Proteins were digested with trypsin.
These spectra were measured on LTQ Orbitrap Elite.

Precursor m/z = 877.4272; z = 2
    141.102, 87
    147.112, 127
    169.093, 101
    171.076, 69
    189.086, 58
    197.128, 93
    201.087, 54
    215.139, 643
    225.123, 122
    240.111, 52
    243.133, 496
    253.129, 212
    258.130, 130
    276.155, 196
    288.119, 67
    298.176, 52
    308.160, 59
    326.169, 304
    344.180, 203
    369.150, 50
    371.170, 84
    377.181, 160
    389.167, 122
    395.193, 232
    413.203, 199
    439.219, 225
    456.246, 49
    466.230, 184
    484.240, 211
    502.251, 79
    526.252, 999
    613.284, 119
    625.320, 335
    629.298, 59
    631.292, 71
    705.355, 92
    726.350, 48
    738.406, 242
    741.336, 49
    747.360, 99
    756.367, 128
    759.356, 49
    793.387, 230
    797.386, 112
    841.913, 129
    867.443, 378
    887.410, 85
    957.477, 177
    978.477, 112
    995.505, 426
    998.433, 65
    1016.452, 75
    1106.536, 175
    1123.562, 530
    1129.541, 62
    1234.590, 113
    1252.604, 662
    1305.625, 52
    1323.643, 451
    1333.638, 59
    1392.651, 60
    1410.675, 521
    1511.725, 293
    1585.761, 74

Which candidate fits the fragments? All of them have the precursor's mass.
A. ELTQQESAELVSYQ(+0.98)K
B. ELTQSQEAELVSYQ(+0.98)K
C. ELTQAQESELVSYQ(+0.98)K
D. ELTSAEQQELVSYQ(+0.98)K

Answer: D
The counts of b and y ions that match are 15 for A, 15 for B, 15 for C and 22 for D.

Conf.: 99%
Fragment assignments: y1 +K 147.112, y2 +Q(+0.98) 276.155, y3 +Y 439.219, y4 +S 526.252, y5 +V 625.320, y6 +L 738.406, y7 +E 867.443, y8 +Q 995.505, y9 +Q 1123.562, y10 +E 1252.604, y11 +A 1323.643, y12 +S 1410.675, y13 +T 1511.725, y13 2+ 756.367, b2 +EL 243.133, b3 +T 344.180, b5 +SA 502.251, b6 +E 631.292, b7 +Q 759.356, b8 +Q 887.410, b9 +E 1016.452, b10 +L 1129.541, y8-NH3 978.477, y9-NH3 1106.536, y10-H2O 1234.590, y11-H2O 1305.625, y12-H2O 1392.651, y13-H2O 2+ 747.360, b2-H2O 225.123, b3-H2O 326.169, b4-H2O 413.203, b5-H2O 484.240, b6-H2O 613.284, b7-H2O 741.336, b9-H2O 998.433, a2 215.139, int(TS-H2O) 171.076, int(TS) 189.086, int(AE) 201.087, int(SAE) 288.119, int(TSAE) 389.167